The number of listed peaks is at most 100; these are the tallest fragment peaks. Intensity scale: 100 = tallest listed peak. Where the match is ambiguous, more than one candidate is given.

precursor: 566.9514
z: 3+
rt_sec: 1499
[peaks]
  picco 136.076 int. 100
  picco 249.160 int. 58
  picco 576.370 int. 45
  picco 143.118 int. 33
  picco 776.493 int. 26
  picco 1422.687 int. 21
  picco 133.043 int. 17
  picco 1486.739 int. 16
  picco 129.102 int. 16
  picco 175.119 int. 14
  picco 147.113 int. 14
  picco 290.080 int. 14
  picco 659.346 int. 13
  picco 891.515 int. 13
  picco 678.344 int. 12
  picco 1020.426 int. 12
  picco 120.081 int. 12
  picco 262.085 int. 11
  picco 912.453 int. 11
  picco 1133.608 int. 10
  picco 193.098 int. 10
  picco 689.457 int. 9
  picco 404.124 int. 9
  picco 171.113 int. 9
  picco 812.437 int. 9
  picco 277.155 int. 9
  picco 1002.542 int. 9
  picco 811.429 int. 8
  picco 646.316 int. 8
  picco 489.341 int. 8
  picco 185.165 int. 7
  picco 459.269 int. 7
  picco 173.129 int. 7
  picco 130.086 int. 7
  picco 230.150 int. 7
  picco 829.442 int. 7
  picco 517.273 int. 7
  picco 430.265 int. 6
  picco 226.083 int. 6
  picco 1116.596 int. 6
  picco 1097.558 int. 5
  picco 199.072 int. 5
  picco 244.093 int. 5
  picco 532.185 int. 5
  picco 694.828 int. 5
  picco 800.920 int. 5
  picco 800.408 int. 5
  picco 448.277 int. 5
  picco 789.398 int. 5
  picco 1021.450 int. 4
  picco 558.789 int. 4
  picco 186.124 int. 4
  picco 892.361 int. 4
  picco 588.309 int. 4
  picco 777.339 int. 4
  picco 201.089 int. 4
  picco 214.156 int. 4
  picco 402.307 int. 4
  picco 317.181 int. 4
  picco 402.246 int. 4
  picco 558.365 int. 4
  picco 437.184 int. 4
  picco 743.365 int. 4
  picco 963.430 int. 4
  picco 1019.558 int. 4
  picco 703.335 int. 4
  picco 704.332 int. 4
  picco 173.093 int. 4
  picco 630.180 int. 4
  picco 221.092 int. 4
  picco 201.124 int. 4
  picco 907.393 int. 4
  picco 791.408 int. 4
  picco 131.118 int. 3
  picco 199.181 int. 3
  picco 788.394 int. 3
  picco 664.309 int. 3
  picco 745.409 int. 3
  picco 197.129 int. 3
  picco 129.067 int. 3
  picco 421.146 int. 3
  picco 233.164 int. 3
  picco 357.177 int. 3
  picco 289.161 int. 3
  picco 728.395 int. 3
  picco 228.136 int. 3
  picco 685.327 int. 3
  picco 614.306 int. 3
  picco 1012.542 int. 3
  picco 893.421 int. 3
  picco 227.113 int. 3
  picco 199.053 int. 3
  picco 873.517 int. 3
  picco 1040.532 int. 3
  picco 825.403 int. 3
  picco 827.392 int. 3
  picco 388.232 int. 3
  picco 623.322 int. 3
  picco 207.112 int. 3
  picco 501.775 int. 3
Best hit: YIC[Carbamidomethyl]ENQDSISSK[Methyl]LK (confidence 0.90)
Monoisotopic mass: 1697.8294 Da
Error: +1.7 ppm
Explained intensity: 55%
Cleavages seen: 10 of 13
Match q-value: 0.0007
Protein match: Albumin (ALB, P02768)
Protein positions: 287-300
Protein's organism: Homo sapiens
Stretches of unproven order: Y1-I2, N5-Q6, K12-L13
Peak assignments: 136.076 Y immonium, 249.160 a2+, 576.370 y5+, 776.493 y7+, 1422.687 y12+, 133.043 C(cam) immonium, 129.102 y1-H2O+, 147.113 y1+, 290.080 int. C[Carbamidomethyl]E, 891.515 y8+, 262.085 int. C[Carbamidomethyl]E-CO, 1133.608 y10+, 689.457 y6+, 404.124 int. C[Carbamidomethyl]EN, 277.155 b2+, 1002.542 y9-NH3+, 489.341 y4+, 173.129 int. SI-CO, 130.086 y1-NH3+, 230.150 int. SK[Methyl], 430.265 int. ISSK[Methyl], 226.083 int. EN-H2O, 1116.596 y10-NH3+, 244.093 int. EN, 532.185 int. C[Carbamidomethyl]ENQ, 402.307 y3+, 317.181 int. SSK[Methyl], 558.365 y5-H2O+, 437.184 b3+, 703.335 y12-NH3++, 201.124 int. SI, 623.322 y11-NH3++, 501.775 y9-NH3++

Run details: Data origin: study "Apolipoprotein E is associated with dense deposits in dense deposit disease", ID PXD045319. Species sampled: Homo sapiens. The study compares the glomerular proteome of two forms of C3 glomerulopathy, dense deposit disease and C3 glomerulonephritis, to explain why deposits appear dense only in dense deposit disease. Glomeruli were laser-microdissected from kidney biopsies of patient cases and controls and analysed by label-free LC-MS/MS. The sample: material: laser-microdissected glomeruli (FFPE kidney biopsy). The proteins underwent trypsin digestion.